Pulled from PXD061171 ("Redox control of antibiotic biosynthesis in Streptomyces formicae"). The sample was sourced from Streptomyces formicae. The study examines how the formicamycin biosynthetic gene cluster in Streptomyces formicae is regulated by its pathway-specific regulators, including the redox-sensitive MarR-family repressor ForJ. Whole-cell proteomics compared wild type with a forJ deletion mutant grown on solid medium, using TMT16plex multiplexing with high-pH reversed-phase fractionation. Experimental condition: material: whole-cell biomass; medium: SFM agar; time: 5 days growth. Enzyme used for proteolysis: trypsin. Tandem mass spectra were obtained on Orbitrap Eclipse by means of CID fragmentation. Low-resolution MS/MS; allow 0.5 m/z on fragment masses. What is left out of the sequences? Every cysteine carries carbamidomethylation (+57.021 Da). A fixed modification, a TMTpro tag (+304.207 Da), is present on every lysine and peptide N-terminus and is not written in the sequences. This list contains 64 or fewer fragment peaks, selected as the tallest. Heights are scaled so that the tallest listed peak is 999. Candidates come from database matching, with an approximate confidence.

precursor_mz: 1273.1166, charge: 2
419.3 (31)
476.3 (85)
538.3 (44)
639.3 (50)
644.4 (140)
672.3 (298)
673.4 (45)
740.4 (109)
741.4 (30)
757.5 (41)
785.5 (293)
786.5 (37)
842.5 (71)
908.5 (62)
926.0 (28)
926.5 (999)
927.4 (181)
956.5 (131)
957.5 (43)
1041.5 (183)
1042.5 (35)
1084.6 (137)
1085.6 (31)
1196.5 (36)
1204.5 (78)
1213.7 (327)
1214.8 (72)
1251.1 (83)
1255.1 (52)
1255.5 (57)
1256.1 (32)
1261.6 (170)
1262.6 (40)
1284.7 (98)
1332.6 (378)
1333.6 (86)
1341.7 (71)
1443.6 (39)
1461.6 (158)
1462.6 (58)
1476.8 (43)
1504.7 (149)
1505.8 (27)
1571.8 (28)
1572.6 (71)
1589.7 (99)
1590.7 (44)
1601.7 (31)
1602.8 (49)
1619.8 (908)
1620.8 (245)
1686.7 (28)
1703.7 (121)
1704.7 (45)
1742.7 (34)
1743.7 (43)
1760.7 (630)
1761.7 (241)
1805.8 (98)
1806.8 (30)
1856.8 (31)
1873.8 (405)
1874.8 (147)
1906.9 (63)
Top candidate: GGGPVLGNQEAGYDWTTYAER (confidence 0.99)
Theoretical neutral mass: 2544.2206 Da; Mass error: -0.8 ppm; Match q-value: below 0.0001; Protein: phospholipase C (KY5_7016, A0A291QKM9); Location: 190-210; Neutral mass: 2544.219 Da; Stretches of unproven order: G1-G2, P4-V5, Y18-R21
Annotation:
419.3,b2+
476.3,b3+
538.3,y4+
639.3,y5+
644.4,a5+
672.3,b5+
673.4,b5+ isotope
740.4,y6+
741.4,y6+ isotope
757.5,a6+
785.5,b6+
786.5,b6+ isotope
842.5,b7+
908.5,y7-H2O+
926.5,y7+
927.4,y7+ isotope
956.5,b8+
957.5,b8+ isotope
1041.5,y8+
1042.5,y8+ isotope
1084.6,b9+
1085.6,b9+ isotope
1204.5,y9+
1213.7,b10+
1214.8,b10+ isotope
1261.6,y10+
1262.6,y10+ isotope
1284.7,b11+
1332.6,y11+
1333.6,y11+ isotope
1341.7,b12+
1443.6,y12-H2O+
1461.6,y12+
1462.6,y12+ isotope
1476.8,a13+
1504.7,b13+
1505.8,b13+ isotope
1571.8,y13-H2O+
1572.6,y13-NH3+
1589.7,y13+
1590.7,y13+ isotope
1601.7,b14-H2O+
1602.8,b14-NH3+
1619.8,b14+
1620.8,b14+ isotope
1686.7,y14-NH3+
1703.7,y14+
1704.7,y14+ isotope
1742.7,y15-H2O+
1743.7,y15-NH3+
1760.7,y15+
1761.7,y15+ isotope
1805.8,b15+
1806.8,b15+ isotope
1856.8,y16-NH3+
1873.8,y16+
1874.8,y16+ isotope
1906.9,b16+